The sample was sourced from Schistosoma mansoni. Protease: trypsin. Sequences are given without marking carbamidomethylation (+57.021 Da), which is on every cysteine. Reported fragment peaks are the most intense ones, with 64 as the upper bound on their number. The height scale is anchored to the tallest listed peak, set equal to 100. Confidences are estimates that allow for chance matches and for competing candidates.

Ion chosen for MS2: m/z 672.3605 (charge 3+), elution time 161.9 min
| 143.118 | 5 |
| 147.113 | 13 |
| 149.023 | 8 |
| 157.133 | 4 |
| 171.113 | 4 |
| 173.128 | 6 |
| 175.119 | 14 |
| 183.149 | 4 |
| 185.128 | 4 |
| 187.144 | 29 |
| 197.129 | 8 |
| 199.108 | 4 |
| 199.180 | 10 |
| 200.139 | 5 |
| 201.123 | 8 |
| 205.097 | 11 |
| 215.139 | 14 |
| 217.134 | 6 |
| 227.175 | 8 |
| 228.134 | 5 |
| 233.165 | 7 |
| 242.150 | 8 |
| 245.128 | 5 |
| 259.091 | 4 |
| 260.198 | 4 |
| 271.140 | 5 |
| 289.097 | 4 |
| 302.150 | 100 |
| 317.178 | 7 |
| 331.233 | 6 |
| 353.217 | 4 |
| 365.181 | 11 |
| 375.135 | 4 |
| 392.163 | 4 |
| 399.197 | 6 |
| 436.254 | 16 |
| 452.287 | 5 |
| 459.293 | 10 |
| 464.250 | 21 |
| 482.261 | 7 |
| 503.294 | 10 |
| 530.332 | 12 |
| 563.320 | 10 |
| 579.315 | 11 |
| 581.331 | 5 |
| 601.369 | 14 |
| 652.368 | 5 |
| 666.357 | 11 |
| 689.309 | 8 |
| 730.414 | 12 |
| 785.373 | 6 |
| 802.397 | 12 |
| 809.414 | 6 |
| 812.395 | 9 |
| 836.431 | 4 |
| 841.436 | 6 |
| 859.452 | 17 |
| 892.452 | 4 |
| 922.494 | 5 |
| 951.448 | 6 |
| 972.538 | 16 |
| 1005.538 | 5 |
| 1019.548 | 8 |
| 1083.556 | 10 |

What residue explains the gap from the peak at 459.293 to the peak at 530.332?
They sit 71.039 apart, and that matches alanine (A) (residue mass 71.037).

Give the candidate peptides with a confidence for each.
TLDSGTNILQLEEAAGAAIK
Confidence in the match: very high

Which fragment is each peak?
187.144 = a2 | 859.452 = y9 | 972.538 = y10 | 215.139 = b2 | 601.369 = y7 | 147.113 = y1 | 730.414 = y8 | 530.332 = y6 | 802.397 = b8 | 666.357 = parent-H2O+++ | 459.293 = y5 | 1083.556 = y11-NH3 | 689.309 = b7 | 197.129 = b2-H2O | 331.233 = y3 | 841.436 = y9-H2O | 785.373 = b8-NH3 | 271.140 = int. AAGA | 892.452 = y18-NH3++ | 260.198 = y2